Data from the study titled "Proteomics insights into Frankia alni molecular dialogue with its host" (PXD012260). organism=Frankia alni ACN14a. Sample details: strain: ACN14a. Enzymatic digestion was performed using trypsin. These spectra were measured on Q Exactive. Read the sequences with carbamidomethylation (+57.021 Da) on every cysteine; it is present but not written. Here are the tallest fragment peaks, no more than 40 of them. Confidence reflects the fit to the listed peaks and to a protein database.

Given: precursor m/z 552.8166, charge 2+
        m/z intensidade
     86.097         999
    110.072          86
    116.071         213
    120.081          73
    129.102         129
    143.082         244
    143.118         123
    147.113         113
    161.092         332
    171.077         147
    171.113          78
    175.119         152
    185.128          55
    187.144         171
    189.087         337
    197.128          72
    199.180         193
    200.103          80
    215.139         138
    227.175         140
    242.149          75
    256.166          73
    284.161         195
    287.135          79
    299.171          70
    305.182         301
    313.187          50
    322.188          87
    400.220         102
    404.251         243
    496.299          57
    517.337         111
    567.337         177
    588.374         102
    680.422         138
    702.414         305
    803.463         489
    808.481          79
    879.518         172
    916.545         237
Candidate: STLTNALVGTK 99%
Modifications: none | Theoretical neutral mass: 1103.6186 Da | Precursor mass error: +0.0 ppm | Cleavages seen: 8 of 10 | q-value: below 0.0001 | Protein match: GTPase Era (era, Q0RP71) | Protein positions: 32-42 | Order not fixed by the main ion series: S1-T2, G9-T10
Fragment matches:
- 86.097: immonium L/I
- 129.102: y1-H2O
- 147.113: y1
- 161.092: a2
- 171.077: b2-H2O
- 185.128: int(AL)
- 187.144: int(TL-CO)
- 189.087: b2
- 197.128: int(TL-H2O)
- 215.139: int(TL)
- 284.161: b3-H2O
- 287.135: int(TNA)
- 299.171: int(NAL)
- 305.182: y3
- 400.220: int(LTNA)
- 404.251: y4
- 517.337: y5
- 588.374: y6
- 702.414: y7
- 803.463: y8
- 916.545: y9